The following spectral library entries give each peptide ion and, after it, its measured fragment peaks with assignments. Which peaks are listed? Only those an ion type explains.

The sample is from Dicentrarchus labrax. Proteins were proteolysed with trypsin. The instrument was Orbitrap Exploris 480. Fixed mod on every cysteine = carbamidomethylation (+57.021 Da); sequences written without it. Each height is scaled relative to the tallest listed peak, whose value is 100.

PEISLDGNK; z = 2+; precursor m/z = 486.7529
129.102;45.7 [y1-H2O] 130.086;5.1 [y1-NH3] 147.113;12.8 [y1] 199.108;87.1 [a2] 227.103;100.0 [b2]
261.156;8.7 [y2] 318.177;34.9 [y3] 340.188;13.3 [b3] 433.204;15.8 [y4] 477.749;5.7 [precursor-H2O^2+]
546.284;14.1 [y5] 633.320;54.4 [y6] 655.334;9.5 [b6] 729.381;5.3 [y7-NH3] 746.405;76.0 [y7]
857.440;10.4 [y8-H2O] 875.446;47.1 [y8]
ID confidence: high

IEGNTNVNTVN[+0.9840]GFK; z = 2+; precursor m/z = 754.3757
120.080;9.8 [F immonium] 129.102;63.0 [y1-H2O] 130.086;12.0 [y1-NH3] 147.113;33.5 [y1] 172.071;11.9 [internal GN]
215.139;88.8 [a2] 243.134;54.4 [b2] 273.118;10.7 [internal GNT] 294.182;15.5 [y2] 300.153;14.0 [b3]
351.204;37.2 [y3] 466.230;100.0 [y4] 565.300;17.1 [y5] 666.345;27.2 [y6] 745.360;12.3 [precursor-H2O^2+]
745.848;11.1 [precursor-NH3^2+] 763.358;10.1 [y7-NH3] 780.391;71.4 [y7] 879.455;28.6 [y8] 976.459;12.5 [y9-NH3]
993.506;37.5 [y9] 1094.550;19.5 [y10] 1248.570;13.9 [y12-NH3] 1265.617;45.3 [y12]
ID confidence: high

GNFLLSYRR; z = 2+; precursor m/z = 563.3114
120.081;96.1 [F immonium] 136.076;34.2 [Y immonium] 155.045;15.6 [b2-NH3] 172.072;82.7 [b2] 175.119;100.0 [y1]
201.123;8.6 [internal LS] 233.165;13.2 [internal FL-CO] 261.159;8.2 [internal FL] 291.142;8.0 [a3] 319.140;88.1 [b3]
347.703;9.8 [y5^2+] 415.198;7.3 [b4-NH3] 432.227;16.4 [b4] 477.256;9.7 [y3-NH3] 477.779;26.4 [y7^2+]
494.286;7.8 [y3] 534.801;7.9 [y8^2+] 554.308;21.2 [precursor-H2O^2+] 554.802;28.8 [precursor-NH3^2+] 581.316;26.2 [y4]
677.373;80.6 [y5-NH3] 694.401;34.5 [y5] 790.457;38.0 [y6-NH3] 807.483;18.0 [y6] 937.528;14.2 [y7-NH3]
951.503;23.6 [b8]
ID confidence: high

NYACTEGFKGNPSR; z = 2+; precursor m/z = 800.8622
133.043;9.2 [C(cam) immonium] 136.075;24.5 [Y immonium] 175.119;16.1 [y1] 232.075;7.7 [internal AC] 250.118;100.0 [a2]
261.087;7.4 [b2-NH3] 262.087;3.8 [internal CT] 262.149;2.8 [y2] 278.113;83.8 [b2] 331.140;5.7 [b3-H2O]
332.123;8.7 [b3-NH3] 342.176;3.7 [y3-NH3] 349.150;54.5 [b3] 359.203;35.0 [y3] 391.127;2.7 [internal CTE]
395.139;2.5 [internal YAC] 431.729;2.9 [y8^2+] 456.221;2.4 [y4-NH3] 473.246;9.1 [y4] 481.185;2.6 [a4]
496.256;2.4 [y9^2+] 509.180;5.9 [b4] 530.268;50.4 [y5] 546.775;9.4 [y10^2+] 626.789;31.8 [y11^2+]
653.304;4.0 [y12-H2O^2+] 658.363;28.5 [y6] 662.309;55.4 [y12^2+] 743.840;20.2 [y13^2+] 791.857;8.9 [precursor-H2O^2+]
792.351;26.1 [precursor-NH3^2+] 805.432;14.8 [y7] 845.427;4.0 [y8-NH3] 862.452;67.7 [y8] 973.482;4.0 [y9-H2O]
991.494;43.7 [y9] 1074.534;4.5 [y10-H2O] 1092.542;63.3 [y10] 1128.482;4.1 [b10] 1234.562;4.7 [y11-H2O]
1235.550;7.8 [y11-NH3] 1242.521;8.2 [b11] 1252.573;79.0 [y11] 1305.603;2.8 [y12-H2O] 1306.590;4.8 [y12-NH3]
1323.610;71.0 [y12]
ID confidence: high